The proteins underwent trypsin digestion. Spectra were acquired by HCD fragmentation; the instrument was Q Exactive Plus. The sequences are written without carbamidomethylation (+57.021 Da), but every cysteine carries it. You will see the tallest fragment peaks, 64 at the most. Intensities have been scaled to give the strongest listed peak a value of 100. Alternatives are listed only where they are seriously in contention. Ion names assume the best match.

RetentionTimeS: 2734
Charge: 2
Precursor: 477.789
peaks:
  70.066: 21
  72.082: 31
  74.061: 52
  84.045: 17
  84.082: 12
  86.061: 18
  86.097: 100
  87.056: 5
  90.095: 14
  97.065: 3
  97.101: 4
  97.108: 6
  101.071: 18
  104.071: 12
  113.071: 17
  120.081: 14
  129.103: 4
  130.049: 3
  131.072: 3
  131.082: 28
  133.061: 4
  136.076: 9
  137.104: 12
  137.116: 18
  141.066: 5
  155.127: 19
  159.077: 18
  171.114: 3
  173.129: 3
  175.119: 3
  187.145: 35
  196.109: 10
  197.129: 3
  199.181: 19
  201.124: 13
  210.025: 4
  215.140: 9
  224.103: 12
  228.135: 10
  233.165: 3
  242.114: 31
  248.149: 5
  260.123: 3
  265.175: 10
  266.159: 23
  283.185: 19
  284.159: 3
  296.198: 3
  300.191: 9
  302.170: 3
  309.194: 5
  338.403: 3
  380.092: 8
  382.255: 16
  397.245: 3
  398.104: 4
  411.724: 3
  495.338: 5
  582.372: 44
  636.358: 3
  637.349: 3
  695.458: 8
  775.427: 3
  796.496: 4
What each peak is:
155.13 → y(1) +K(+8)
283.19 → y(2) +Q
382.26 → y(3) +V
495.34 → y(4) +L
582.37 → y(5) +S
695.46 → y(6) +L
796.50 → y(7) +T
159.08 → b(2) +GT
260.12 → b(3) +T
137.12 → y(1)-H2O
265.18 → y(2)-H2O
266.16 → y(2)-NH3
141.07 → b(2)-H2O
242.11 → b(3)-H2O
131.08 → a(2)
173.13 → int(LS-CO)
187.15 → int(TL-CO)
197.13 → int(TL-H2O)
201.12 → int(LS)
215.14 → int(TL)
228.14 → int(VQ)
284.16 → int(TLS-H2O)
300.19 → int(SLV)
302.17 → int(TLS)
72.08 → imm(V)
74.06 → imm(T)
84.05 → imm(Q-NH3)
86.10 → imm(L/I)
101.07 → imm(Q)
Candidates:
* GTTLSLVQK(+8) (firm)
Mods: a heavy SILAC label on K9 | Cleavages seen: 7 of 8 | Precursor neutral mass: 953.563 Da | Order taken from the database: G1-T2